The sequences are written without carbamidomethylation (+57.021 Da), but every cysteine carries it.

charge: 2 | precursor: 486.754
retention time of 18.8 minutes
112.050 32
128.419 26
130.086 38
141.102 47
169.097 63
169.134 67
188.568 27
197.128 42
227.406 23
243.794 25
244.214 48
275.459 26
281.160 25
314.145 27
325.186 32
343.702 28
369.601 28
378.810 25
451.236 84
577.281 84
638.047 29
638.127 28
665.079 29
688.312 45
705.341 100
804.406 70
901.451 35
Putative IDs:
1. APVQAETEK (secure)
Modified residues: none | Calculated monoisotopic mass: 971.4924 Da | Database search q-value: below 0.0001 | Source protein: Heat shock protein 70, putative (EHI_197860, C4M8K8) | Observed mass: 971.493 Da
Assignments:
705.341: y6
577.281: y5
451.236: y8++
804.406: y7
169.134: int. PV-CO
169.097: b2
141.102: a2
688.312: y6-NH3
197.128: int. PV
130.086: y1-NH3
901.451: y8
325.186: int. PVQ

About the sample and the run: Sample species: Entamoeba histolytica HM-1:IMSS. Recorded for this sample: strain: HM-1:IMSS; material: trophozoites; genotype: HA-EhRacM overexpression; treatment: DSP crosslinking; medium: BIS medium; extract: anti-HA co-immunoprecipitation eluate. Proteolysis was carried out with trypsin. Measurements were performed with Orbitrap Fusion Lumos as the instrument.